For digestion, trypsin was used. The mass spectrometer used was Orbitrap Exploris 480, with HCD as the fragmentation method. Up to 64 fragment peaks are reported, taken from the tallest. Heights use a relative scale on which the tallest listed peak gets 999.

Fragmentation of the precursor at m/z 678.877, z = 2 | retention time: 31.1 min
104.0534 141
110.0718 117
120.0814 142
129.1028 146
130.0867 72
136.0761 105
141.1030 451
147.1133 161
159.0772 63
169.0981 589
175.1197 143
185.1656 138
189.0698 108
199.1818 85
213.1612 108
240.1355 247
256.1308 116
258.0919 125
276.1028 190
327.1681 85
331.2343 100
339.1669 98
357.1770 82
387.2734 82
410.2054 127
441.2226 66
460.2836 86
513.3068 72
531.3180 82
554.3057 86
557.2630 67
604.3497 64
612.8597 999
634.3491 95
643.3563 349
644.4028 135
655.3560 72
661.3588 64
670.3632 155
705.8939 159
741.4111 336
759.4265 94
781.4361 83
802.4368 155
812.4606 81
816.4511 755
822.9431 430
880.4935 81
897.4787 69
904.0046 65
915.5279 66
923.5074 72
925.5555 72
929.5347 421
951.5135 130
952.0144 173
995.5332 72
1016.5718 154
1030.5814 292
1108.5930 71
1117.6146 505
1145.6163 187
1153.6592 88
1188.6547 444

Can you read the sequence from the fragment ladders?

Since the precursor at m/z 678.877 has charge 2+, its neutral mass is 1355.739 Da.

y fragments, read from the C-terminus, starting with one water and one proton (19.018):
y1 147.1133: +128.0955 = K
y3 331.2343: +184.1210 = maybe A + L/I; order not shown
y4 460.2836: +129.0493 = E
y5 531.3180: +71.0344 = A
y6 644.4028: +113.0848 = L/I
y7 759.4265: +115.0237 = D
y8 816.4511: +57.0246 = G
y9 929.5347: +113.0836 = L/I
y10 1030.5814: +101.0467 = T
y11 1117.6146: +87.0332 = S
y12 1188.6547: +71.0401 = A
What is left from the last y ion to MH+: 168.09 = maybe A + P; order not shown

We read the b series from the N-terminus, starting from a proton (1.007):
b2 169.0981: +168.0908 = maybe A + P; order not shown
b3 240.1355: +71.0374 = A
b4 327.1681: +87.0326 = S
b 897.4787: +570.3106 = a gap, not read here

These steps get as far as (168.0908 Da)ASTLGDLAE(184.1210 Da)K, leaving the gaps open. L = Leu or Ile.

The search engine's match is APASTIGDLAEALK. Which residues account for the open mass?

168.0908 = AP (calculated 168.090)
184.1210 = AL (calculated 184.121)
The peptide's calculated mass is 1355.730 Da.

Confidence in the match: almost certain
Fragment assignments:
816.4511  y8
169.0981  b2
1117.6146  y11
141.1030  a2
1188.6547  y12
929.5347  y9
643.3563  y13²⁺
741.4111  y7-H2O
1030.5814  y10
240.1355  b3
147.1133  y1
670.3632  parent-NH3²⁺
129.1028  y1-H2O
644.4028  y6
410.2054  b5-H2O
256.1308  internal PAS
331.2343  y3
634.3491  y13-H2O²⁺
759.4265  y7
460.2836  y4
327.1681  b4
357.1770  internal PAST
531.3180  y5
130.0867  y1-NH3
513.3068  y5-H2O
897.4787  b10
159.0772  internal AS
Probably co-isolated: ILSDRNLLLDVNLIHER/3 at m/z 678.40, with y1 175.1197, y3 441.2226, y4 554.3057, y6 781.4361, b8 925.5555, y8 995.5332, b10 1153.6592